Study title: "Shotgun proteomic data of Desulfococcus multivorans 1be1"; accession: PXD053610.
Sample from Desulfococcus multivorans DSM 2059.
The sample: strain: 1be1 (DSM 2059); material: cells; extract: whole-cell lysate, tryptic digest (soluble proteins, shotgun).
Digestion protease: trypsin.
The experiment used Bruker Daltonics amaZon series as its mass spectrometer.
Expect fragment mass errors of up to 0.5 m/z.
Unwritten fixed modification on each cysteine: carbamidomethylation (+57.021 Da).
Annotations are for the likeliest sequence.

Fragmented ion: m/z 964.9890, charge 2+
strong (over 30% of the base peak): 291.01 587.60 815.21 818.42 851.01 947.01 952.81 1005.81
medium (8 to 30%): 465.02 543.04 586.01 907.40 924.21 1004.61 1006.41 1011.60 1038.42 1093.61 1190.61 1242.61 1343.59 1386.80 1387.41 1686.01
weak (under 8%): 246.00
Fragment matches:
- y2 +VK, 246.00
- y7, 818.42
- y8 +W, 1004.61
- y9 +W, 1190.61
- y11 +PV, 1386.80
- y14(2+) +GGE, 815.21
- y15(2+) +A, 851.01
- b6, 543.04
- b11, 1242.61
- b12 +T, 1343.59
- b9-18, 907.40
- b10-18, 1093.61
Best hit: EVAGGEPVWWMTPGWVK
P(correct): 99%
PTMs: none | Formula: C92H129N21O23S | Calculated monoisotopic mass: 1927.9291 Da | Intensity explained: 42% | Bonds covered: 9 of 16 | Protein match: DUF1638 domain-containing protein (dsmv_1145, S7U589) | Observed mass: 1927.963 Da